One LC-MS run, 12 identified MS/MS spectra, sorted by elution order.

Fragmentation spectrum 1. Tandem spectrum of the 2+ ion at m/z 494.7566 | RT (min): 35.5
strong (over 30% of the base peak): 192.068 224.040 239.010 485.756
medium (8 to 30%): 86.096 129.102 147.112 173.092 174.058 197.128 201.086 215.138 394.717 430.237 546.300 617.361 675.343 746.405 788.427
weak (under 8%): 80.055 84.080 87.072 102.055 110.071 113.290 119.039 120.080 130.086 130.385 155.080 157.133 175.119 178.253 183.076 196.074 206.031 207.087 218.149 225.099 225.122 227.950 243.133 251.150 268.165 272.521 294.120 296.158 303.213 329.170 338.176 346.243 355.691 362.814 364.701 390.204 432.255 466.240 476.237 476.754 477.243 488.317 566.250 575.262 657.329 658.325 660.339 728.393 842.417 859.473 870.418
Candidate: EALENERK
Posterior probability: 0.99
Elemental formula: C40H69N13O16
Calculated mass: 987.4985 Da
Bonds covered: 7 of 7
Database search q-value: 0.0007
Marked peaks: [(485.756, "p-H2O²⁺"), (675.343, "y5"), (129.102, "y1-H2O"), (546.300, "y4"), (788.427, "y6"), (201.086, "b2"), (430.237, "y7²⁺"), (86.096, "imm L/I"), (394.717, "y6²⁺"), (173.092, "a2"), (147.112, "y1"), (102.055, "a1"), (183.076, "b2-H2O"), (303.213, "y2"), (84.080, "imm K-NH3"), (658.325, "y5-NH3"), (338.176, "y5²⁺"), (859.473, "y7"), (657.329, "y5-H2O"), (130.086, "y1-NH3"), (296.158, "b3-H2O"), (329.170, "y5-H2O²⁺"), (432.255, "y3")]

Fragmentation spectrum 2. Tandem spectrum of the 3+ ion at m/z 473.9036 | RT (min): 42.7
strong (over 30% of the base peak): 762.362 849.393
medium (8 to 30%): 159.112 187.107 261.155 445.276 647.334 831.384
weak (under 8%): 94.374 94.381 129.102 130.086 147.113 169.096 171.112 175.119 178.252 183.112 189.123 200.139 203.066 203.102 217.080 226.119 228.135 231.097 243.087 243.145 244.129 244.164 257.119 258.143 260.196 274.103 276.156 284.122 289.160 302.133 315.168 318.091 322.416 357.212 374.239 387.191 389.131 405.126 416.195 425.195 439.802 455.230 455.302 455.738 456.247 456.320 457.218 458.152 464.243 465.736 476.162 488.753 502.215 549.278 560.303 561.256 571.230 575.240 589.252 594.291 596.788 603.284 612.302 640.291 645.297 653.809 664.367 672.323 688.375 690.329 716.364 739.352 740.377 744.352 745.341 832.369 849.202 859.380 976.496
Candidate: LNSESAKEEGVEK
Posterior probability: 0.90
Elemental formula: C58H98N16O25
Calculated mass: 1418.6889 Da
Bonds covered: 7 of 12
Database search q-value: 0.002
Marked peaks: [(129.102, "y1-H2O"), (147.113, "y1"), (596.788, "y11²⁺"), (653.809, "y12²⁺"), (645.297, "y12-NH3²⁺"), (488.753, "y9²⁺"), (228.135, "b2"), (130.086, "y1-NH3"), (976.496, "y9"), (276.156, "y2"), (258.143, "y2-H2O"), (690.329, "y6"), (200.139, "a2"), (357.212, "y3-H2O"), (672.323, "y6-H2O"), (315.168, "b3")]

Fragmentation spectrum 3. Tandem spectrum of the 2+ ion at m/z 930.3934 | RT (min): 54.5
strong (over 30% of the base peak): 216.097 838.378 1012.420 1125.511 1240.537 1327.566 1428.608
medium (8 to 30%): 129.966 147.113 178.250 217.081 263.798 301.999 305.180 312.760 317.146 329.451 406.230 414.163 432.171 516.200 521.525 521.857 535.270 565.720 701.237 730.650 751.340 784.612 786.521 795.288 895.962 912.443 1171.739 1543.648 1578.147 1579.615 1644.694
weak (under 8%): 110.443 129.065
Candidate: TNTDTSDLC[+71.0371]STDETSAK
Posterior probability: 0.90
Marked peaks: [(1012.420, "y9"), (216.097, "b2"), (838.378, "y8"), (1327.566, "y12"), (1125.511, "y10"), (1428.608, "y13"), (1240.537, "y11"), (1543.648, "y14"), (406.230, "y4"), (535.270, "y5"), (1644.694, "y15"), (305.180, "y3"), (751.340, "y7"), (317.146, "b3"), (414.163, "b4-H2O"), (432.171, "b4"), (516.200, "b5-NH3"), (147.113, "y1"), (217.081, "int TD")]

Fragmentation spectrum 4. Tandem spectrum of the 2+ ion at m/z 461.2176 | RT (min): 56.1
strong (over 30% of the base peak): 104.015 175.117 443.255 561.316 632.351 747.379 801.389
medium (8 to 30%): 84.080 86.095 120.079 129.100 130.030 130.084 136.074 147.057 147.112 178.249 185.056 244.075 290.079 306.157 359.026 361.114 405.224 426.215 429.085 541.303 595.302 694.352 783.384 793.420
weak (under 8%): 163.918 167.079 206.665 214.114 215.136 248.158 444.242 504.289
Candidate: C[+71.0371]DAGVVMR
Posterior probability: 0.90
Marked peaks: [(632.351, "y6"), (175.117, "y1"), (561.316, "y5"), (747.379, "y7"), (405.224, "y3"), (147.057, "a1"), (290.079, "b2"), (306.157, "y2"), (361.114, "b3"), (504.289, "y4")]

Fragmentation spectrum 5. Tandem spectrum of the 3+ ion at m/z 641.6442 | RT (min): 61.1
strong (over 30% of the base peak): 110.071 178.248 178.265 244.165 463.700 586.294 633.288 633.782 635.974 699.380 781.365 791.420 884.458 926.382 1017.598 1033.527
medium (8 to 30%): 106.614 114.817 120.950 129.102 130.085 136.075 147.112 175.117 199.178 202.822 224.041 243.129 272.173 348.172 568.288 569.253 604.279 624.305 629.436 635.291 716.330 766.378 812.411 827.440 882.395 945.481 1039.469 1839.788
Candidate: IGDHGESTELGQITHSNK
Posterior probability: 0.90
Elemental formula: C79H127N25O31
Calculated mass: 1921.9130 Da
Bonds covered: 7 of 17
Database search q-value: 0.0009
Marked peaks: [(926.382, "b9"), (884.458, "y8"), (699.380, "y6"), (635.974, "p-NH3³⁺"), (586.294, "y5"), (463.700, "b9²⁺"), (110.071, "imm H"), (568.288, "y5-H2O"), (827.440, "y7"), (129.102, "y1-H2O"), (1039.469, "b10"), (147.112, "y1"), (243.129, "y4²⁺"), (130.085, "y1-NH3")]

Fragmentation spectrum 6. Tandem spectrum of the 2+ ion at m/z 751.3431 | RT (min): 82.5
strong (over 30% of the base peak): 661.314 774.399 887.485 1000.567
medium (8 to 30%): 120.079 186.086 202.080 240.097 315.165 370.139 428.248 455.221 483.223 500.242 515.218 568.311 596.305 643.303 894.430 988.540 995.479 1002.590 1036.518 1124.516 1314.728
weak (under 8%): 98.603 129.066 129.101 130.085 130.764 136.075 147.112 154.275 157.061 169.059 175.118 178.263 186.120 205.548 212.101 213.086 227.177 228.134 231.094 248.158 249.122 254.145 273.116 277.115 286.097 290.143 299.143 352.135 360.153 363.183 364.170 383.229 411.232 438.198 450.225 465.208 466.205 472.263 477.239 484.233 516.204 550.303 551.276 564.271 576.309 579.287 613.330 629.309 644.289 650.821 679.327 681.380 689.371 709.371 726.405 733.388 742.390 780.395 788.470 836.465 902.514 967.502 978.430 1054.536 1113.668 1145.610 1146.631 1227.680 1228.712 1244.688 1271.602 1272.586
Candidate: ETFETNTEFLDR
Posterior probability: 0.90
Elemental formula: C65H96N16O25
Calculated mass: 1500.6733 Da
Bonds covered: 9 of 11
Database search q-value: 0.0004
Marked peaks: [(995.479, "y8"), (894.430, "y7"), (120.079, "imm F"), (1124.516, "y9"), (780.395, "y6"), (360.153, "b3-H2O"), (175.118, "y1"), (679.327, "y5"), (550.303, "y4"), (213.086, "b2-H2O"), (1271.602, "y10"), (290.143, "y2"), (273.116, "y2-NH3"), (231.094, "b2")]
Apparently also in the isolation window: GQSNLILLPNSTDK [z=2] - y1 147.112, b2 186.086, y3 363.183, b5 500.242, b6 613.330, y6 661.314, y7 774.399, y8 887.485, y9 1000.567, y12 1314.728

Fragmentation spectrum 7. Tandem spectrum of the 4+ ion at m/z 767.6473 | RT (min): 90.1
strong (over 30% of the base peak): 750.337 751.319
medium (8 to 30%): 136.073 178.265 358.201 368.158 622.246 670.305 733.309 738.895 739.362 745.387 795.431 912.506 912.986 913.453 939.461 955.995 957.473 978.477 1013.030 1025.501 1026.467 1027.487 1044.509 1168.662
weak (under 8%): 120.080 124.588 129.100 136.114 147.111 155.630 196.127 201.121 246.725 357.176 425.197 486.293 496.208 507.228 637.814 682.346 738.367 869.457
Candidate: KNNPDTLSSSLSSFILSNHEEPAIKPNK
Posterior probability: 0.90
Elemental formula: C133H215N37O46
Calculated mass: 3066.5622 Da
Bonds covered: 10 of 27
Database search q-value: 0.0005
Marked peaks: [(955.995, "y17²⁺"), (358.201, "y3"), (1026.467, "b10-H2O"), (738.895, "y13²⁺"), (795.431, "y14²⁺"), (670.305, "b6"), (1044.509, "b10"), (939.461, "b9-H2O"), (957.473, "b9"), (1027.487, "b10-NH3"), (682.346, "y12²⁺"), (120.080, "imm F"), (129.100, "y1-H2O"), (486.293, "y4"), (147.111, "y1")]

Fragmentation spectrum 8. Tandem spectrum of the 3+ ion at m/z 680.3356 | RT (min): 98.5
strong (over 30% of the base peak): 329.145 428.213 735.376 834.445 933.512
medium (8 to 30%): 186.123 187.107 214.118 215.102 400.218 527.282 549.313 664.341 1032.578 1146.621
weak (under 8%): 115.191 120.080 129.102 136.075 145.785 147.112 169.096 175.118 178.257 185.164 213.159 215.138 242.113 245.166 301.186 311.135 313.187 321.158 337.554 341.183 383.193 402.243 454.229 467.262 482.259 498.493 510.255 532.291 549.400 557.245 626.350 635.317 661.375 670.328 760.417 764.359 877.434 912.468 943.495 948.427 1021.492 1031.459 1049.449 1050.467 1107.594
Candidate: SHFNALYDTLLESNLC[+71.0371]K
Posterior probability: 0.90
Marked peaks: [(764.359, "y6"), (670.328, "b6"), (635.317, "y5"), (136.075, "imm Y"), (1031.459, "b9-H2O"), (321.158, "y2"), (557.245, "b5"), (948.427, "b8"), (129.102, "y1-H2O"), (120.080, "imm F"), (147.112, "y1")]

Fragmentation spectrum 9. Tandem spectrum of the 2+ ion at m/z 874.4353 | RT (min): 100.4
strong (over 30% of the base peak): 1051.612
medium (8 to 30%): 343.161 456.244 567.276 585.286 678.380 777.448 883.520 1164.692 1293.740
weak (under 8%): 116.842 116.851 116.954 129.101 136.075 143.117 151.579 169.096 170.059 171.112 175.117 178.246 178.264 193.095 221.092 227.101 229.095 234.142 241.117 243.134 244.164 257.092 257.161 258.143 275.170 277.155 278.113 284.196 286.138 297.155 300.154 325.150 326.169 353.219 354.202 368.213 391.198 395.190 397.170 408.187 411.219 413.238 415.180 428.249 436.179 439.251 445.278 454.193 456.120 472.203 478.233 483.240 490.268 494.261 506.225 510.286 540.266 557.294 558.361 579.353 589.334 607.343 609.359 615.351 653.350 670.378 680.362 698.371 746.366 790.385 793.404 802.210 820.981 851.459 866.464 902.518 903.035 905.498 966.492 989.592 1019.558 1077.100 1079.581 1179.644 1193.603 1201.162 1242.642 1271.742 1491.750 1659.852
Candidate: GYGDLYIDYVVVM[Oxidation]PK
Posterior probability: 0.90
Elemental formula: C82H122N16O24S
Calculated mass: 1746.8539 Da
Bonds covered: 10 of 14
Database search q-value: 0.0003
Marked peaks: [(966.492, "y8"), (1079.581, "y9"), (244.164, "y2"), (1242.642, "y10"), (490.268, "y4"), (391.198, "y3"), (506.225, "b5"), (589.334, "y5"), (851.459, "y7"), (193.095, "a2"), (221.092, "b2"), (136.075, "imm Y"), (129.101, "y1-H2O"), (278.113, "b3")]

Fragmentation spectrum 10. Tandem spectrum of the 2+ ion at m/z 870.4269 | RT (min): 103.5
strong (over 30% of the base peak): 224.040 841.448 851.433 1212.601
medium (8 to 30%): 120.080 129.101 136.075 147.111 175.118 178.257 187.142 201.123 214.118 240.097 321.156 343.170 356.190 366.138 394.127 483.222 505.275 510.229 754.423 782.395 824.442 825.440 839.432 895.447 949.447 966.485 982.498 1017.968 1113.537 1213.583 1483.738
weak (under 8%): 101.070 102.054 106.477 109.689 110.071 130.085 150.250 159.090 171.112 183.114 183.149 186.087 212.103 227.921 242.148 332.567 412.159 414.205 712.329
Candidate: EQGNVVMSLYNLAC[+71.0371]K
Posterior probability: 0.90
Marked peaks: [(1212.601, "y10"), (1113.537, "y9"), (510.229, "b5-H2O"), (136.075, "imm Y"), (129.101, "y1-H2O"), (982.498, "y8"), (240.097, "b2-H2O"), (321.156, "y2"), (147.111, "y1"), (505.275, "y4"), (101.070, "imm Q"), (102.054, "a1"), (130.085, "y1-NH3")]

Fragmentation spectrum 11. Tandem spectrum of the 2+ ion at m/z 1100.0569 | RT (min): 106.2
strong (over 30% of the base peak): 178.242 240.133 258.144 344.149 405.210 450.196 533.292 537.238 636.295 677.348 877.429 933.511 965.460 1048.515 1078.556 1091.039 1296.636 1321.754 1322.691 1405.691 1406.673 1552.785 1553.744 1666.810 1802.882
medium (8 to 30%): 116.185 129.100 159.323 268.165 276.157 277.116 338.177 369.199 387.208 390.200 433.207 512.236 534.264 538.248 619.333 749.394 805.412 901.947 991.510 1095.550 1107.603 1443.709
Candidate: EKFELFGGNVISELVSC[+71.0371]EK
Posterior probability: 0.90
Marked peaks: [(537.238, "y4"), (1405.691, "y13"), (965.460, "y8"), (405.210, "b3"), (1552.785, "y14"), (240.133, "b2-H2O"), (636.295, "y5"), (1091.039, "p-H2O²⁺"), (1078.556, "y9"), (258.144, "b2"), (450.196, "y3"), (749.394, "y6"), (534.264, "b4"), (387.208, "b3-H2O"), (276.157, "y2")]

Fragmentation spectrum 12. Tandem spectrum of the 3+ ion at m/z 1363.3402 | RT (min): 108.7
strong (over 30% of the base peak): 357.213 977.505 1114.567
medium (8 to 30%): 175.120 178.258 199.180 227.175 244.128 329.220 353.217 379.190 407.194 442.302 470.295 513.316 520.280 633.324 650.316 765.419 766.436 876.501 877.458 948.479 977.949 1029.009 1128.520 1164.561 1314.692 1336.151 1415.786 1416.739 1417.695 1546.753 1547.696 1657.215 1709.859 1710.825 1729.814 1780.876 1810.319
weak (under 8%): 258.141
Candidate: IISGVYSGVTTVELDNLAAETC[+71.0371]AYMTTVHPDYATLAAR
Posterior probability: 0.90
Marked peaks: [(977.505, "y9"), (1114.567, "y10"), (357.213, "int ISGV"), (765.419, "y7"), (513.316, "y5-H2O"), (244.128, "int SGV"), (1546.753, "y14"), (199.180, "a2"), (470.295, "b5"), (407.194, "int SGVY"), (1314.692, "y12"), (442.302, "a5"), (227.175, "b2"), (977.949, "y17²⁺"), (1709.859, "y15"), (175.120, "y1"), (1780.876, "y16"), (1128.520, "y20²⁺"), (353.217, "b4-H2O")]

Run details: Digestion was done with trypsin. Which fragmentation method? HCD.